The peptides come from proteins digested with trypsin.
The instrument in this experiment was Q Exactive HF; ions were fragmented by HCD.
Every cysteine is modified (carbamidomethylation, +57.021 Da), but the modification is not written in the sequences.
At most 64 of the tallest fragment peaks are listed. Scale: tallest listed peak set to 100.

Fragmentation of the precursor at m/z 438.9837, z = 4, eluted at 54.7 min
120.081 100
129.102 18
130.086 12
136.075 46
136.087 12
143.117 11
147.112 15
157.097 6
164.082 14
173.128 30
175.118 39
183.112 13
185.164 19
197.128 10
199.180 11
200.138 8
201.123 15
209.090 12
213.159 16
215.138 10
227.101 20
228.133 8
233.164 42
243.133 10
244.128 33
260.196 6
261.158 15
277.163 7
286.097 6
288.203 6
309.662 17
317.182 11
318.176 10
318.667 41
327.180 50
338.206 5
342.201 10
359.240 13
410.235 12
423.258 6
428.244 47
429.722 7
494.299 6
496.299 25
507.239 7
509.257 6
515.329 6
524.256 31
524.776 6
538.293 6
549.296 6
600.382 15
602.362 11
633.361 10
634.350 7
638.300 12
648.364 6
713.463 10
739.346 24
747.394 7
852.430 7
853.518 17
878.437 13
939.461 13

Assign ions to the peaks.
136.075,immonium Y
175.118,y1
185.164,a2
213.159,b2
228.133,internal GIG
288.203,y2
317.182,y5(2+)
342.201,b3
359.240,y3
496.299,y4
524.776,y10(2+)
633.361,y5
878.437,y8

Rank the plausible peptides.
{"VLELYSGIGGMHHALR": 0.99}
Further peaks fit a co-eluting peptide: FLISLTNPHDR (3+, m/z 438.24): b2 261.158, y4 524.256, y5 638.300, y6 739.346, y7 852.430, y8 939.461